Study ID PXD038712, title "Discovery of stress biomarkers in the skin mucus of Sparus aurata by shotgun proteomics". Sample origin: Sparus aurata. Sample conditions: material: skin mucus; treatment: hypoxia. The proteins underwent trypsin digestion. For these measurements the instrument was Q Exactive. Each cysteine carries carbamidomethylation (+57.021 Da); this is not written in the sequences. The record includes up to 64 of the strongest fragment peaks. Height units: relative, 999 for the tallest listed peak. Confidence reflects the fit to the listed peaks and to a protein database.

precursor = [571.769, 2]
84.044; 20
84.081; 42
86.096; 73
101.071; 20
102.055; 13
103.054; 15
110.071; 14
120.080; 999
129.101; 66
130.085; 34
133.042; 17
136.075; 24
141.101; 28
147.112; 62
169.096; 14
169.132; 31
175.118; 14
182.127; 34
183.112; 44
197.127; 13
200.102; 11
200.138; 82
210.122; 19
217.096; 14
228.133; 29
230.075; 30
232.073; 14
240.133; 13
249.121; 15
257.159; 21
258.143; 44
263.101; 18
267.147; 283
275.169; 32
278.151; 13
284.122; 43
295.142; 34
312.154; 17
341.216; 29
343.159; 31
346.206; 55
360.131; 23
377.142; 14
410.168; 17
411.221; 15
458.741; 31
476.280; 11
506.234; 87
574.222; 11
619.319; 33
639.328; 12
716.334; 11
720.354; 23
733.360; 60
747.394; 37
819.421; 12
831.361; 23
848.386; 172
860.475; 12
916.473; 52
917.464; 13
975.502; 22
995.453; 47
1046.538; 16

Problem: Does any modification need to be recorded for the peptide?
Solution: No reportable modification.

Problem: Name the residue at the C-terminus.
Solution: The residue is lysine (K).

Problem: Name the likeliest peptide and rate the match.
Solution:
1. FFDNLCAQK, 99%

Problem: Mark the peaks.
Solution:
84.044	Q-NH3 immonium
84.081	K-NH3 immonium
86.096	L/I immonium
101.071	Q immonium
120.080	F immonium
129.101	y1-H2O
130.085	y1-NH3
133.042	C(cam) immonium
147.112	y1
200.102	internal AQ
200.138	internal NL-CO
228.133	internal NL
230.075	internal DN
232.073	internal CA
257.159	y2-H2O
258.143	y2-NH3
263.101	internal FD
267.147	a2
275.169	y2
295.142	b2
343.159	internal DNL
346.206	y3
360.131	internal CAQ
377.142	internal FDN
410.168	b3
506.234	y4
619.319	y5
716.334	y6-NH3
733.360	y6
831.361	y7-NH3
848.386	y7
995.453	y8

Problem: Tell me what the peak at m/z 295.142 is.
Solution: The ion b2 gives the peak at m/z 295.142; it corresponds to the first 2 residues (FF), charge 1+.

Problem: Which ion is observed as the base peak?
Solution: m/z 120.080: F immonium, the immonium ion of phenylalanine.